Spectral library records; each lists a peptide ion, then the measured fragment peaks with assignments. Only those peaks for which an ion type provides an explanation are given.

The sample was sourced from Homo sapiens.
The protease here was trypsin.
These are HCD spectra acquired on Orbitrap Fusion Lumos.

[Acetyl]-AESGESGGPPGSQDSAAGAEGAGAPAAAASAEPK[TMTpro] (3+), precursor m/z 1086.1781
114.055	2	b(1)
141.102	3	internal-AP-CO
169.097	5	internal-AP
187.071	2	internal-GE
212.102	2	internal-GGP
240.134	11	internal-APA
243.097	6	b(2)
252.134	2	internal-GPP
256.092	3	internal-ESG-H2O
258.108	2	internal-GAE
274.103	6	internal-ESG
305.214	2	cleaved tag
311.171	11	internal-APAA
312.118	5	b(3)-H2O
330.129	6	b(3)
339.166	3	internal-PPGS
369.140	13	b(4)-H2O
382.208	6	internal-PAAAA
387.150	5	b(4)
388.146	2	internal-GSQD
403.145	2	internal-ESGE
451.320	8	y(1)
467.224	4	internal-PPGSQ
469.240	3	internal-PAAAAS
485.198	2	internal-PGSQD
498.182	3	b(5)-H2O
516.193	6	b(5)
548.372	100	y(2)
582.251	8	internal-PPGSQD
585.214	2	b(6)-H2O
603.224	2	b(6)
608.845	6	y(10)^2
642.235	3	b(7)-H2O
659.404	11	y(3)-H2O
677.414	15	y(3)
699.256	2	b(8)-H2O
717.267	3	b(8)
748.451	13	y(4)
835.483	20	y(5)
906.520	16	y(6)
977.557	11	y(7)
1028.514	3	y(21)-H2O^2
1037.528	13	y(21)^2
1048.593	5	y(8)
1119.630	2	y(9)
1198.673	3	y(10)-H2O
1216.683	35	y(10)
1270.628	7	y(26)^2
1344.741	4	y(12)
1472.799	3	y(14)
Confidence: high